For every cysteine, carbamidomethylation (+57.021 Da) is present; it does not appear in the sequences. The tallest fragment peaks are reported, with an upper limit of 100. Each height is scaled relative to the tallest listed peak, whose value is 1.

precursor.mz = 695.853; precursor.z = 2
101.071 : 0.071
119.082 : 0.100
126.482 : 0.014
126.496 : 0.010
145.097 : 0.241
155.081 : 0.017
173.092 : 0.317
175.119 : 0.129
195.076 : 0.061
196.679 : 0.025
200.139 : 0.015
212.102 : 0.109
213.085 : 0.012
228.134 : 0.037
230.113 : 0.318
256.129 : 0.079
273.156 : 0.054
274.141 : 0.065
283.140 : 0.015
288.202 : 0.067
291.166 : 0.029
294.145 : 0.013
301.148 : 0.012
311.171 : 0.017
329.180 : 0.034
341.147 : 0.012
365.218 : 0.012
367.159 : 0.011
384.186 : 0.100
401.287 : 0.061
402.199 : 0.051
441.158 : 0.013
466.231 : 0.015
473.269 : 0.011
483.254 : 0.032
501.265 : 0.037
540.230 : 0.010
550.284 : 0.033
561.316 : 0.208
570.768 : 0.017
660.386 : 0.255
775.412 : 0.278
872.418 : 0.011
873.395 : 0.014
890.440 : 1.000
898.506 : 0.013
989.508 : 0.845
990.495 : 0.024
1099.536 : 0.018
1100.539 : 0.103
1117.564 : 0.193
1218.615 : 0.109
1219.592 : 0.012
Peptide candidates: {"TATQVDDVCLIR": 0.99}
Mods: only the fixed ones
Theoretical neutral mass: 1389.6922 Da
Share of listed intensity explained: 91%
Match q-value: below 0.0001
Protein: Coatomer subunit beta (SMACR_07343, A0A8S8ZH61)
Residues: 674-685
Taxon: Sordaria macrospora
Observed mass: 1389.691 Da
Stretches of unproven order: T1-A2
Identified fragments: [(101.071, "immonium Q"), (145.097, "a2"), (155.081, "b2-H2O"), (173.092, "b2"), (175.119, "y1"), (200.139, "internal QV-CO"), (212.102, "internal TQ-H2O"), (228.134, "internal QV"), (230.113, "internal TQ"), (256.129, "b3-H2O"), (274.141, "b3"), (283.140, "internal ATQ-H2O"), (288.202, "y2"), (301.148, "internal ATQ"), (311.171, "internal TQV-H2O"), (329.180, "internal TQV"), (384.186, "b4-H2O"), (401.287, "y3"), (402.199, "b4"), (473.269, "a5"), (483.254, "b5-H2O"), (501.265, "b5"), (550.284, "y9-H2O++"), (561.316, "y4"), (660.386, "y5"), (775.412, "y6"), (890.440, "y7"), (989.508, "y8"), (1100.539, "y9-NH3"), (1117.564, "y9"), (1218.615, "y10")]

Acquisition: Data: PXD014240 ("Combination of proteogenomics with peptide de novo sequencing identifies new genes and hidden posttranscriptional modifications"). The sample originates from Sordaria macrospora. Sample conditions: strain: R19027 (wild type); genotype: wild type; genome: PRJNA391581; material: mycelium; time: 7 days; medium: BMM liquid medium; method: trypsin digestion, pH 8. The peptides come from proteins digested with trypsin.